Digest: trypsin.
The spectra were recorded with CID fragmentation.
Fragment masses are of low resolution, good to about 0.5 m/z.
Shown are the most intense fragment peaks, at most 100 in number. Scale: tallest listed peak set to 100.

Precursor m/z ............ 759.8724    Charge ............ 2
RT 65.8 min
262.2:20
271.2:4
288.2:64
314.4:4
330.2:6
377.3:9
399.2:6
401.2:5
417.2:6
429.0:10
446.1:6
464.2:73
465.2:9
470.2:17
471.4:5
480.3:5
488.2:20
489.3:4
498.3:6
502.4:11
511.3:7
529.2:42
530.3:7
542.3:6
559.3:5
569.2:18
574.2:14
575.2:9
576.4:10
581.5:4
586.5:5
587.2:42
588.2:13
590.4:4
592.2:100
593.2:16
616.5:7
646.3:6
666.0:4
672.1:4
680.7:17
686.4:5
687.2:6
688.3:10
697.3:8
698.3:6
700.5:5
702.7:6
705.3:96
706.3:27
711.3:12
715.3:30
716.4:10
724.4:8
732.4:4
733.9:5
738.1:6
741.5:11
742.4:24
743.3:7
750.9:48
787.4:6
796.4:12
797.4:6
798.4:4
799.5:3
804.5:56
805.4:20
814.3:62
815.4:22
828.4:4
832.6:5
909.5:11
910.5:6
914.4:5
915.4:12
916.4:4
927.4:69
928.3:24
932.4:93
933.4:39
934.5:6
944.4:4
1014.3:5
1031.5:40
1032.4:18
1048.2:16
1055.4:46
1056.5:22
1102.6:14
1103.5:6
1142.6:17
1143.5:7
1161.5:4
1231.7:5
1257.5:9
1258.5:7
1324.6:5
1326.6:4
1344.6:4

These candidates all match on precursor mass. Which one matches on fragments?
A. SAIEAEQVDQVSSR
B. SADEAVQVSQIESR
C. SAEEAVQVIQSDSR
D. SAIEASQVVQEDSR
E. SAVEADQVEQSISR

Choice C (SAEEAVQVIQSDSR).

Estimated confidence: secure
Assignments:
262.2: y2
377.3: y3
464.2: y4
592.2: y5
705.3: y6
804.5: y7
932.4: y8
1031.5: y9
1102.6: y10
1231.7: y11
680.7: y12++
288.2: b3
417.2: b4
488.2: b5
587.2: b6
715.3: b7
814.3: b8
927.4: b9
1055.4: b10
1142.6: b11
1257.5: b12
1344.6: b13
574.2: y5-H2O
688.3: y6-NH3
787.4: y7-NH3
914.4: y8-H2O
915.4: y8-NH3
399.2: b4-H2O
470.2: b5-H2O
569.2: b6-H2O
697.3: b7-H2O
796.4: b8-H2O
909.5: b9-H2O
1326.6: b13-H2O
750.9: precursor-H2O++
465.2: y4 M+1
471.4: b5-H2O M+1
489.3: b5 M+1
588.2: b6 M+1
593.2: y5 M+1
706.3: y6 M+1
805.4: y7 M+1
815.4: b8 M+1
916.4: y8-NH3 M+1
928.3: b9 M+1
933.4: y8 M+1
1032.4: y9 M+1
1056.5: b10 M+1
1103.5: y10 M+1
1143.5: b11 M+1
1258.5: b12 M+1